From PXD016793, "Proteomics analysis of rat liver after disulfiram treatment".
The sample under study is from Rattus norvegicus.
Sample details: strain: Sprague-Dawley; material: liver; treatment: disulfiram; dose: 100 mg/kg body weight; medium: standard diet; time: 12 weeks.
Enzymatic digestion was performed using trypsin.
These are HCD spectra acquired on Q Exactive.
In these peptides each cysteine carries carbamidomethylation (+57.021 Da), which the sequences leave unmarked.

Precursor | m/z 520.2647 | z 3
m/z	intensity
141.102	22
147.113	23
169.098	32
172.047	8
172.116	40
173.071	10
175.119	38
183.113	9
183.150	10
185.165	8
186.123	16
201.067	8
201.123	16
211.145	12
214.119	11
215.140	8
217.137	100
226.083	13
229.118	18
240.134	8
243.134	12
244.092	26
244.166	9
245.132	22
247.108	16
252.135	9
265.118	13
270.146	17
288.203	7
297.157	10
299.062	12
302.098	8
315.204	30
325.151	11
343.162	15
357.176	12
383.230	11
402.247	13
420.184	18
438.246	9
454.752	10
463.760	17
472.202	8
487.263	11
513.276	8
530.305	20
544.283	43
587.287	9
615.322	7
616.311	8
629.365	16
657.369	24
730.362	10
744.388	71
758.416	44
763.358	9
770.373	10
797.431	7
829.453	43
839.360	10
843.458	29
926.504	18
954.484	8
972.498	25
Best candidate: MLENVEVN[+0.9840]GEKPAK [confident]
Modified residues: deamidation on N8 | Elemental formula: C66H111N17O24S | Error: +0.9 ppm | Explained intensity: 35% | Bond coverage: 7 of 13
Labelled peaks: 147.113 (y1); 315.204 (y3); 629.365 (y6); 744.388 (y7); 843.458 (y8); 972.498 (y9); 245.132 (b2); 587.287 (b5); 201.123 (y2-NH3); 954.484 (y9-H2O); 217.137 (a2); 302.098 (int N[+0.9840]GE); 325.151 (int ENV-H2O); 343.162 (int ENV); 357.176 (int LEN); 472.202 (int ENVE)